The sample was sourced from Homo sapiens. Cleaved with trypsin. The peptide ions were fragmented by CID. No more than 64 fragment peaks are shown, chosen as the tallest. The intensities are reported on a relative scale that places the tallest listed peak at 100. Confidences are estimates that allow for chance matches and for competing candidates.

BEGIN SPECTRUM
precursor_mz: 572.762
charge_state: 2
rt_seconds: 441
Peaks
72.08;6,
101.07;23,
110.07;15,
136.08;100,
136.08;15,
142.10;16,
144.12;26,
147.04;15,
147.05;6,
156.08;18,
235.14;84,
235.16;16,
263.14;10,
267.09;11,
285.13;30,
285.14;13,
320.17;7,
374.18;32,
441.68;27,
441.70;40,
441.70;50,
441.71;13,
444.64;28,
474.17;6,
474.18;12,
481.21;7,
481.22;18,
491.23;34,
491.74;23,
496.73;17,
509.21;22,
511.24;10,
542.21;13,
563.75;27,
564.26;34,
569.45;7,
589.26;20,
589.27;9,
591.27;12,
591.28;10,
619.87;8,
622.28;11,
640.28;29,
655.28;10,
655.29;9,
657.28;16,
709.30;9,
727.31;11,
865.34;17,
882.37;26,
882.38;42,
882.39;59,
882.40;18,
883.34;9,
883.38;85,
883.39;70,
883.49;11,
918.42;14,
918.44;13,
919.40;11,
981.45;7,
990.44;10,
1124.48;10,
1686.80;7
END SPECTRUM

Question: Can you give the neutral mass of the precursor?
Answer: 1143.509 Da, found by subtracting 1.00728 from the m/z and multiplying the difference by 2.

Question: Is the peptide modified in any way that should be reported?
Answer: No, none.

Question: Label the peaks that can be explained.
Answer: 156.08 = y(1) +H; 374.18 = y(3) +FA; 511.24 = y(4) +H; 640.28 = y(5) +E; 882.39 = y(8) +GGQ; 441.70 = y(8)++; 981.45 = y(9) +V; 491.23 = y(9)++; 263.14 = b(2) +YV; 918.42 = b(8); 622.28 = y(5)-H2O; 235.14 = a(2); 563.75 = precursor-H2O++; 564.26 = precursor-NH3++; 72.08 = immonium V; 101.07 = immonium Q; 110.07 = immonium H; 136.08 = immonium Y

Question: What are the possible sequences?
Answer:
- YVGGQEHFAH (firm, 99%)